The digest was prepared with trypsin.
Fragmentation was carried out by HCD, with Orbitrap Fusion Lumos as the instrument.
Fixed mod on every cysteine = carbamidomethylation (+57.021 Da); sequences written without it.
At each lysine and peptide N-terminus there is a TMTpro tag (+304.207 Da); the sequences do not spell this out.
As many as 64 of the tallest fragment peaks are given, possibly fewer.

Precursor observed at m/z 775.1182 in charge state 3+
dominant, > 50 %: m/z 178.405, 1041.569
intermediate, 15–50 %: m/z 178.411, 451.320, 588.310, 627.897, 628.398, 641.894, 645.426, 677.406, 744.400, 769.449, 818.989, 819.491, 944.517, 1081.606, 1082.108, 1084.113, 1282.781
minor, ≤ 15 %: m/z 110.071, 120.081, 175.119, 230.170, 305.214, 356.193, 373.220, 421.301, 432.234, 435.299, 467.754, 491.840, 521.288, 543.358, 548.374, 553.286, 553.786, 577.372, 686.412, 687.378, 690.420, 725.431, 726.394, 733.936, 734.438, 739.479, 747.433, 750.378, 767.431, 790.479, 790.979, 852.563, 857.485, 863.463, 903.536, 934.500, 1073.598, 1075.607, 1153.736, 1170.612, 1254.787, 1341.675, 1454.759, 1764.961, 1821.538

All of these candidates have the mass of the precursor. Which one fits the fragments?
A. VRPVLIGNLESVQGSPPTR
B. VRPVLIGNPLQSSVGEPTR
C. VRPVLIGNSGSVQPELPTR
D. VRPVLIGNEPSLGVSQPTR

D = VRPVLIGNEPSLGVSQPTR.

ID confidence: secure, 99%
Explained peaks:
175.119 → y1
305.214 → cleaved tag
356.193 → y3-NH3
373.220 → y3
435.299 → b5(2+)
491.840 → b6(2+)
521.288 → y10(2+)
543.358 → b2-NH3
577.372 → b8(2+)
588.310 → y5
641.894 → b9(2+)
687.378 → y6
690.420 → b10(2+)
726.394 → y7-H2O
733.936 → b11(2+)
734.438 → b11(2+) iso1
739.479 → b4-NH3
744.400 → y7
769.449 → p-NH3(3+)
790.479 → b12(2+)
790.979 → b12(2+) iso1
818.989 → b13(2+)
819.491 → b13(2+) iso1
852.563 → b5-NH3
857.485 → y8
944.517 → y9
1041.569 → y10
1153.736 → b8
1170.612 → y11
1254.787 → a9
1282.781 → b9
1341.675 → y13
1454.759 → y14